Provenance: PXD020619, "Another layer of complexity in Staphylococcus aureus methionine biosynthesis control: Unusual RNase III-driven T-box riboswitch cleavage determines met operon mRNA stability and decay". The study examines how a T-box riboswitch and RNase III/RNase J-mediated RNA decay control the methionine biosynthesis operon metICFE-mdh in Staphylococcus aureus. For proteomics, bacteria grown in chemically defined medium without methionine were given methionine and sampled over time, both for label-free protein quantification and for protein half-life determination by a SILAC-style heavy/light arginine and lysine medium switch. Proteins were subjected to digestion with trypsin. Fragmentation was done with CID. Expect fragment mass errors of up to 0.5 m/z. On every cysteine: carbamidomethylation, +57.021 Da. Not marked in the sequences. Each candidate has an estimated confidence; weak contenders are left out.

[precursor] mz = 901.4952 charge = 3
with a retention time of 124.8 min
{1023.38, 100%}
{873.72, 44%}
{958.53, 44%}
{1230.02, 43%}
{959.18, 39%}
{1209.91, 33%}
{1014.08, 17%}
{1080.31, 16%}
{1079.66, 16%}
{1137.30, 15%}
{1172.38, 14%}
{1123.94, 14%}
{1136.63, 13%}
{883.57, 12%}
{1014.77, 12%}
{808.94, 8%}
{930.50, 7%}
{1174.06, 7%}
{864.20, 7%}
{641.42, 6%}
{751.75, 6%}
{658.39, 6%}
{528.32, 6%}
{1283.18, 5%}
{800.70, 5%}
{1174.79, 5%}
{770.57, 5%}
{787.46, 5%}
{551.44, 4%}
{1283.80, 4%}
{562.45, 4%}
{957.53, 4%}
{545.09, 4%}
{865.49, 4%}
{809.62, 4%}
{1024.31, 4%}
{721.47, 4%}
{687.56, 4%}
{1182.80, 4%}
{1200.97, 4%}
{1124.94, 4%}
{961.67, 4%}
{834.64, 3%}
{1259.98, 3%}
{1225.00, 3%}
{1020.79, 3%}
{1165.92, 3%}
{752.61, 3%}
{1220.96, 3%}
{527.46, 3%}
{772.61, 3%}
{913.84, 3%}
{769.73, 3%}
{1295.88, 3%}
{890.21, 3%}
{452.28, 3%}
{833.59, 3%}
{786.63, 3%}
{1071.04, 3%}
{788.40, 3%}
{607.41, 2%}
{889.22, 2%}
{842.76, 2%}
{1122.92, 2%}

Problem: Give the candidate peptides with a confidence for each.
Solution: LMDANIEGIEDNYTPLIIK[+8.0142]PSVIK[+8.0142] [near certain, 99%]

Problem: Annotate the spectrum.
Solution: 528.32 (b5-17), 551.44 (y5), 641.42 (b6-17), 687.56 (y6), 751.75 (y13(2+)), 787.46 (b7), 788.40 (b7+i), 800.70 (y7), 873.72 (y15(2+)), 913.84 (y8), 957.53 (b9), 958.53 (y17(2+)), 1014.08 (y18-18(2+)), 1023.38 (y18(2+)), 1079.66 (y19(2+)), 1123.94 (y10), 1124.94 (y10+i), 1136.63 (y20(2+)), 1172.38 (y21(2+)), 1225.00 (y11), 1230.02 (y22(2+))

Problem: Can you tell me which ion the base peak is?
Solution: You are looking at y18(2+) at m/z 1023.38, which corresponds to the last 18 residues (EGIEDNYTPLIIKPSVIK), charge 2+.

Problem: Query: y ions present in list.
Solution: y5, y6, y7, y8, y10, y11, y13, y15, y17, y18, y19, y20, y21 and y22.

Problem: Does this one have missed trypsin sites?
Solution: Missed sites: 0.